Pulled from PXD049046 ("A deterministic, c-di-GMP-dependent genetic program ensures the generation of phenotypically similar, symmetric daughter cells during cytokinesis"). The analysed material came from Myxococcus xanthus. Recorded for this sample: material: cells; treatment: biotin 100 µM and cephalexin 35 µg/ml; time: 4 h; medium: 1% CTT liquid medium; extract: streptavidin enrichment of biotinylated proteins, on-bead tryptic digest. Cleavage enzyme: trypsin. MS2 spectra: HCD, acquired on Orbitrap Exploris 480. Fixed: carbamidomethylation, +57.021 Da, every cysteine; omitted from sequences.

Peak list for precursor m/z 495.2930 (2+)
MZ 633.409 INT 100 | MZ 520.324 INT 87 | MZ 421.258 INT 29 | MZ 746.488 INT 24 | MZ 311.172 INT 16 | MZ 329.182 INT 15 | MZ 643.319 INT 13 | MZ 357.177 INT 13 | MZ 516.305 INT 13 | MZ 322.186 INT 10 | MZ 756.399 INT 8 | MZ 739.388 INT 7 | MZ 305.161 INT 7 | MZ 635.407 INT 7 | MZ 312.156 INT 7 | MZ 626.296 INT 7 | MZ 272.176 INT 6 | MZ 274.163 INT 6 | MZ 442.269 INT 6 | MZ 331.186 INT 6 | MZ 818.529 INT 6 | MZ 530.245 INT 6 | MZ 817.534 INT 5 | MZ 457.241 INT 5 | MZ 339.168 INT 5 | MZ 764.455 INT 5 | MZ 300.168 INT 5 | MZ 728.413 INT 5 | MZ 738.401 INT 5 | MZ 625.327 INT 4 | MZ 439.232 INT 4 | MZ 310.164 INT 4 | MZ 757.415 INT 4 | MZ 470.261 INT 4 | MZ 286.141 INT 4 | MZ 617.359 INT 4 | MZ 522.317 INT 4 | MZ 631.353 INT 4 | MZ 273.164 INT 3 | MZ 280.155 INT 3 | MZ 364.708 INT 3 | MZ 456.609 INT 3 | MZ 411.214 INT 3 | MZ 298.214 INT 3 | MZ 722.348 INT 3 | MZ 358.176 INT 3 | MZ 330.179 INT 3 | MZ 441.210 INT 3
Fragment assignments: 322.19 y2, 421.26 y3, 520.32 y4, 633.41 y5, 746.49 y6, 817.53 y7, 357.18 b4, 470.26 b5, 305.16 y2-NH3, 339.17 b4-H2O, 329.18 a4, 442.27 a5, 298.21 int ALL
Possible sequences:
  GDALLVVFR (0.99)
Molecular formula: C46H76N12O12; Share of listed intensity explained: 62%; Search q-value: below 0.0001; Observed mass: 988.571 Da